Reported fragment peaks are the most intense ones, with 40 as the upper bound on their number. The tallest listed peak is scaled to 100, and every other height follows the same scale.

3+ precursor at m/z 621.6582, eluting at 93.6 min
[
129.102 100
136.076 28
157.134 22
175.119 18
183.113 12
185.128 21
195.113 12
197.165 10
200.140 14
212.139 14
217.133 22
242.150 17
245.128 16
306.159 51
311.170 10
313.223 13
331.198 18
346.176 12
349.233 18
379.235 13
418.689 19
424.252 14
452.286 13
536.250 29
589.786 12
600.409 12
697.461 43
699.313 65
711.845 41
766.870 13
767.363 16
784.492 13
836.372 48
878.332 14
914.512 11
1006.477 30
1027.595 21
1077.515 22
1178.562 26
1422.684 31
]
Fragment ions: 175.119 y1+; 306.159 y2+; 536.250 y4+; 699.313 y5+; 836.372 y6+; 418.689 y6++; 1006.477 y8+; 1077.515 y9+; 1178.562 y10+; 589.786 y10++; 1422.684 y12+; 711.845 y12++; 200.140 b2+; 313.223 b3+; 914.512 b9+; 1027.595 b10+; 766.870 y13-H2O++; 767.363 y13-NH3++; 183.113 b2-NH3+; 424.252 b4-NH3+; 212.139 b4-H2O++; 157.134 int AL-CO; 185.128 int AL; 217.133 int PF-CO; 242.150 int LQ; 245.128 int PF; 346.176 int PFT; 136.076 imm Y
Candidate: KALQPFTAGLHYTEMR [very high]
Modifications: none | Error: +1.0 ppm | Explained intensity: 71% | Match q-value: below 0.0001 | Residues the ladder does not order: K1-A2, P5-F6, T13-E14

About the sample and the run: Species in the dataset: Leishmania tarentolae and Trypanosoma cruzi cruzi. Digest: trypsin. Acquired on Q Exactive with HCD.